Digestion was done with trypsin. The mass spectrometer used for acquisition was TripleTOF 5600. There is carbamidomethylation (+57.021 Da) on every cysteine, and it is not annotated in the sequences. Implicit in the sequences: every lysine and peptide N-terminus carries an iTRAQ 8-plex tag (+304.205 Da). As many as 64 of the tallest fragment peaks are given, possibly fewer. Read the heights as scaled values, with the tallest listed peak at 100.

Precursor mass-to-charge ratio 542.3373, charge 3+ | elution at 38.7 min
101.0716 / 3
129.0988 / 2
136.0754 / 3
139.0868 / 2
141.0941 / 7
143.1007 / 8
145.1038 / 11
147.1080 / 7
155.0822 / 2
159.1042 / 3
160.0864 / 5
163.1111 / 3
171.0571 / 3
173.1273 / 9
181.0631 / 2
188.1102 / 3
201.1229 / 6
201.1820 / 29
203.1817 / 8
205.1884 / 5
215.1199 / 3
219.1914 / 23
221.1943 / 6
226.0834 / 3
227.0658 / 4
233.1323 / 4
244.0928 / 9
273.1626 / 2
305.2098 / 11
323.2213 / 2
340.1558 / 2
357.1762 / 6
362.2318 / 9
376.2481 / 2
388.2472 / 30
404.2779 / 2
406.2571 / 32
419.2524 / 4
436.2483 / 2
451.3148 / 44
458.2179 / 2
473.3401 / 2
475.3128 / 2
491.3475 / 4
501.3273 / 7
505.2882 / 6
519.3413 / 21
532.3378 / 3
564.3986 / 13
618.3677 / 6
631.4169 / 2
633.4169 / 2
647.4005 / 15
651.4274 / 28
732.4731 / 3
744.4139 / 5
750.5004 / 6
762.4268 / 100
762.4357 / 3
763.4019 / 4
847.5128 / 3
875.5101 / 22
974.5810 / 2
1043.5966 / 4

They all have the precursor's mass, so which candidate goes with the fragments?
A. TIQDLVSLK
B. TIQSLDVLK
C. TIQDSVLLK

A, namely TIQDLVSLK. b and y ion matches: 10 for A, 6 for B and 6 for C.

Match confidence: confident, 99%
Assigned peaks:
* 101.0716 = imm Q
* 173.1273 = SL-CO internal
* 201.1229 = SL internal
* 244.0928 = QD internal
* 305.2098 = whole tag
* 357.1762 = IQD internal
* 406.2571 = b1+
* 451.3148 = y1+
* 491.3475 = a2+
* 501.3273 = b2-H2O+
* 519.3413 = b2+
* 564.3986 = y2+
* 633.4169 = y3-H2O+
* 647.4005 = b3+
* 651.4274 = y3+
* 744.4139 = b4-H2O+
* 750.5004 = y4+
* 762.4268 = b4+
* 847.5128 = a5+
* 875.5101 = b5+
* 974.5810 = b6+
* 1043.5966 = b7-H2O+